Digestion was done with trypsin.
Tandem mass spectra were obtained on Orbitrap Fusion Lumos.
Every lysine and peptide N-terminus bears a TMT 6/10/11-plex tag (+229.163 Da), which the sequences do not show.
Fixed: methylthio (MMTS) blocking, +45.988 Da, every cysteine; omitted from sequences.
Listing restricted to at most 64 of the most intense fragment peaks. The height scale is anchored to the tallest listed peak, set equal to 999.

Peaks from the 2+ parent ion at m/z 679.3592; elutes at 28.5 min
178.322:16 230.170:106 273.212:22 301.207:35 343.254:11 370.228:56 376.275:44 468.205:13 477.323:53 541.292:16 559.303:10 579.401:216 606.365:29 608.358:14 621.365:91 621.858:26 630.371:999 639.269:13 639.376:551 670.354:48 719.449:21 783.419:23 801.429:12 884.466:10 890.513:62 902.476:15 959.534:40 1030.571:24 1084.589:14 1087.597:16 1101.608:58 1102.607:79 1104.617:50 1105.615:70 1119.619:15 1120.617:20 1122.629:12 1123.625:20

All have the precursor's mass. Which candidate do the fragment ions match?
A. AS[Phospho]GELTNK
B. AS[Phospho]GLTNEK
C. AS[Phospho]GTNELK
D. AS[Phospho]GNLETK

AS[Phospho]GNLETK, choice D.

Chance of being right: 0.95
Fragment assignments: 230.17 = tag ion | 273.21 = a1 | 301.21 = b1 | 370.23 = b2-98 | 376.28 = y1 | 468.21 = b2 | 477.32 = y2 | 541.29 = b4-98 | 606.37 = y3 | 630.37 = p-98^2+ | 639.27 = b4 | 670.35 = p-18^2+ | 719.45 = y4 | 783.42 = b6-98 | 884.47 = b7-98 | 890.51 = y6 | 959.53 = y7-98